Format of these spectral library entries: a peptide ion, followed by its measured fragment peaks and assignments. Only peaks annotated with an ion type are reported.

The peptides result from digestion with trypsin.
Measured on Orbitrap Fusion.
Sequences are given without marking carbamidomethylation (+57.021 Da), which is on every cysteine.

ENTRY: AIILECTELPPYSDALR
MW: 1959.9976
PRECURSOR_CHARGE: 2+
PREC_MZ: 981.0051
peak | Ion m/z | Relative intensity | label
1 | 157.133 | 54 | a2
2 | 175.119 | 42 | y1
3 | 185.128 | 130 | b2
4 | 227.176 | 30 | II internal
5 | 243.134 | 47 | LE internal
6 | 298.212 | 247 | b3
7 | 359.240 | 37 | y3
8 | 411.296 | 45 | b4
9 | 540.334 | 36 | b5
10 | 821.424 | 36 | y7
11 | 912.452 | 41 | b8-18
12 | 918.464 | 1000 | y8
13 | 1031.549 | 142 | y9
14 | 1160.583 | 51 | y10
15 | 1261.630 | 128 | y11
16 | 1421.663 | 124 | y12
17 | 1550.713 | 92 | y13
$$$$
Posterior probability: 99%

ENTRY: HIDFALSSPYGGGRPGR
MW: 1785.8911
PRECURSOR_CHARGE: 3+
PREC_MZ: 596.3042
peak | Ion m/z | Relative intensity | label
1 | 136.075 | 841 | imm. Y
2 | 173.128 | 136 | LS-28 internal
3 | 175.118 | 373 | y1
4 | 201.123 | 190 | LS internal
5 | 223.155 | 1000 | a2
6 | 229.117 | 107 | ID internal
7 | 235.108 | 188 | DF-28 internal
8 | 251.150 | 587 | b2
9 | 263.100 | 134 | DF internal
10 | 329.196 | 106 | y3
11 | 334.140 | 341 | DFA internal
12 | 458.740 | 143 | y9^2
13 | 602.313 | 134 | y12^2
14 | 637.834 | 147 | y13^2
15 | 711.367 | 590 | y14^2
16 | 768.880 | 891 | y15^2
17 | 825.419 | 203 | y16^2
18 | 825.914 | 295 | y16^2 13C
19 | 899.448 | 147 | y9-17
20 | 916.475 | 155 | y9
$$$$
Posterior probability: 99%

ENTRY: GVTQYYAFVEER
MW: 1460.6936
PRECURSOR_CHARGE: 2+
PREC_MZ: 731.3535
peak | Ion m/z | Relative intensity | label
1 | 157.097 | 340 | b2
2 | 175.118 | 329 | y1
3 | 212.102 | 68 | TQ-18 internal
4 | 230.113 | 637 | TQ internal
5 | 240.133 | 111 | b3-18
6 | 258.144 | 123 | b3
7 | 292.126 | 80 | QY internal
8 | 304.161 | 398 | y2
9 | 532.269 | 79 | y4
10 | 679.336 | 345 | y5
11 | 750.375 | 547 | y6
12 | 913.437 | 765 | y7
13 | 1076.502 | 1000 | y8
$$$$
Posterior probability: 99%

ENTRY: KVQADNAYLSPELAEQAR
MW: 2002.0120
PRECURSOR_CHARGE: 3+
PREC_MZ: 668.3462
peak | Ion m/z | Relative intensity | label
1 | 173.128 | 172 | LS-28 internal
2 | 175.118 | 588 | y1
3 | 200.138 | 119 | VQ-28 internal
4 | 201.123 | 196 | LS internal
5 | 227.101 | 218 | PE internal
6 | 228.134 | 140 | VQ internal
7 | 457.240 | 270 | y8^2
8 | 503.259 | 145 | y4
9 | 574.294 | 573 | y5
10 | 687.377 | 738 | y6
11 | 727.374 | 474 | b7
12 | 816.424 | 460 | y7
13 | 890.439 | 638 | b8
14 | 913.474 | 1000 | y8
15 | 1000.493 | 642 | y9
$$$$
Posterior probability: 99%